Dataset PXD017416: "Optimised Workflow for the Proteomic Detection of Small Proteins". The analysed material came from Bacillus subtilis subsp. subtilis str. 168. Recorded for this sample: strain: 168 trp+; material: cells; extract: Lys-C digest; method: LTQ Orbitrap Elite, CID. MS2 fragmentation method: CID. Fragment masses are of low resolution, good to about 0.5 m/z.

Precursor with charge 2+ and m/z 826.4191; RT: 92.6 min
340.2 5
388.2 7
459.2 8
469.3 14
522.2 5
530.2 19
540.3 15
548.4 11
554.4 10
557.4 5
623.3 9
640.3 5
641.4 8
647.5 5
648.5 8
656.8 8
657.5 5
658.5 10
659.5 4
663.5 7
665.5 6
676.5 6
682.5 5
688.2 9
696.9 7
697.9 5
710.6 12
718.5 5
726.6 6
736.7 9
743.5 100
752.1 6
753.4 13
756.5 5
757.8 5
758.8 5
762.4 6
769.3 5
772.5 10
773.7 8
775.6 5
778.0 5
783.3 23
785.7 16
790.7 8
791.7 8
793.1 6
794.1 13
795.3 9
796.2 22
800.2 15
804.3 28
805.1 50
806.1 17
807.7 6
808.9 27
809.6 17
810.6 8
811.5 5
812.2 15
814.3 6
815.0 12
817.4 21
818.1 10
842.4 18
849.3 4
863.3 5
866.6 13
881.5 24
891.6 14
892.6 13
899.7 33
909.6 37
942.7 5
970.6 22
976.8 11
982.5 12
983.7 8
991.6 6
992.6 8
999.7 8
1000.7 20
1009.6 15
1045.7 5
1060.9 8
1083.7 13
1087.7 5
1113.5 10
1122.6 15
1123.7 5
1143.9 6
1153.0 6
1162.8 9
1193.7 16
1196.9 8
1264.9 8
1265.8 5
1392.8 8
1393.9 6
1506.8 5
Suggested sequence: (cam)-AMQAALQAFDSWKK (confidence 70%) / something else (confidence 30%)
Precursor neutral mass: 1650.824 Da
Peak annotations: y4 548.4 | y5 663.5 | y7 881.5 | y8 1009.6 | y9 1122.6 | y10 1193.7 | y12 1392.8 | y12^2 696.9 | y13^2 762.4 | b3 388.2 | b4 459.2 | b5 530.2 | b8 842.4 | y8-H2O 991.6 | y13-NH3 1506.8 | a7 743.5 | precursor-H2O^2 817.4 | y9+i 1123.7 | y12+i 1393.9